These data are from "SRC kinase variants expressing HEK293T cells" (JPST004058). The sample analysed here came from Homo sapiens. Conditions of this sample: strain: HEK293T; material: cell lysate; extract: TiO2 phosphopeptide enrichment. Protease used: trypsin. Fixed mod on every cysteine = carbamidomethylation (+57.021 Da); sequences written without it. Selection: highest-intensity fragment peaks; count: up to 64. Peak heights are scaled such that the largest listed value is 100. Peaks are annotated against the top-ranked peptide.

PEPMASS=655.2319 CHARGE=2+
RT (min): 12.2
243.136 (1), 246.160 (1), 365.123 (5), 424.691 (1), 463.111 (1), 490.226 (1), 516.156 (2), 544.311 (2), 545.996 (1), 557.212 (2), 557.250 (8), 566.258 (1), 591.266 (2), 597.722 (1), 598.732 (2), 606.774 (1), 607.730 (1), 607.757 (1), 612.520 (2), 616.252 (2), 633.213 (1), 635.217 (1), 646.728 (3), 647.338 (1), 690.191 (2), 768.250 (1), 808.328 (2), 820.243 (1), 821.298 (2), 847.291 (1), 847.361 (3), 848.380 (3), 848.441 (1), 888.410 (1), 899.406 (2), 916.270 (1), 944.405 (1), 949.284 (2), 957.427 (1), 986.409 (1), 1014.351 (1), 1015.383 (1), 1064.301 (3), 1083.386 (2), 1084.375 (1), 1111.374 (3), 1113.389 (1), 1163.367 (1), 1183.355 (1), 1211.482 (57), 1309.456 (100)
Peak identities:
mz,ion
246.160,y2
365.123,b3-H3PO4
490.226,y4
646.728,parent-NH3 2+
820.243,b6
847.361,y7
949.284,b7
1014.351,y8
1064.301,b8
1083.386,y9-H3PO4
1163.367,y9-H2O
1309.456,parent
Leading candidate: KS[+79.9663]S[+79.9663]PEMEDAR
Reliability: 90%
Not ruled out: none
Formula: C45H78N14O25P2S
Calculated mass: 1308.4458 Da
Share of listed intensity explained: 50%
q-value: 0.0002
Protein: Msx2-interacting protein (SPEN, Q96T58)
Taxon: Homo sapiens
Residues whose order the peaks leave open: K1-S2, P4-M6, A9-R10